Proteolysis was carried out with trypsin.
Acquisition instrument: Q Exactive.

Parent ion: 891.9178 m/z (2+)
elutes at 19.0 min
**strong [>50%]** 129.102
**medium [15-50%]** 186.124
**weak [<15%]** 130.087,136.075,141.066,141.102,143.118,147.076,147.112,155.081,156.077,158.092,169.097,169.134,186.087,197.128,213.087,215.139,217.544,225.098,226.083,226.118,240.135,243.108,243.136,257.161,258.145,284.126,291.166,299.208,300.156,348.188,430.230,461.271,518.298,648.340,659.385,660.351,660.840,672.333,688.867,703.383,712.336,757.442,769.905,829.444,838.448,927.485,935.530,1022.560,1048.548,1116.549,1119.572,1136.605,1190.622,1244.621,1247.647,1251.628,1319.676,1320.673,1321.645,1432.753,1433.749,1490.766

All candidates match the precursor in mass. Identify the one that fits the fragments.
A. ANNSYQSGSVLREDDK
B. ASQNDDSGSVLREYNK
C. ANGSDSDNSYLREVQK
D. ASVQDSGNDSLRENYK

Answer: C
Count the b and y ions that match: 2 for A, 1 for B, 8 for C and 2 for D.

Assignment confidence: high
Annotation: {"y(1)-H2O": 129.10, "y(2)-NH3": 258.15, "b(2)": 186.09, "y(9)-NH3": 1119.57, "y(2)-H2O": 257.16, "y(9)": 1136.61, "a(2)": 158.09, "y(8)": 1022.56, "y(1)": 147.11, "y(5)": 659.39, "b(3)-H2O": 225.10, "b(3)": 243.11, "y(1)-NH3": 130.09, "y(11)-NH3": 1321.65, "y(7)": 935.53, "y(10)": 1251.63, "Imm-Y": 136.08, "b(3)-NH3": 226.08}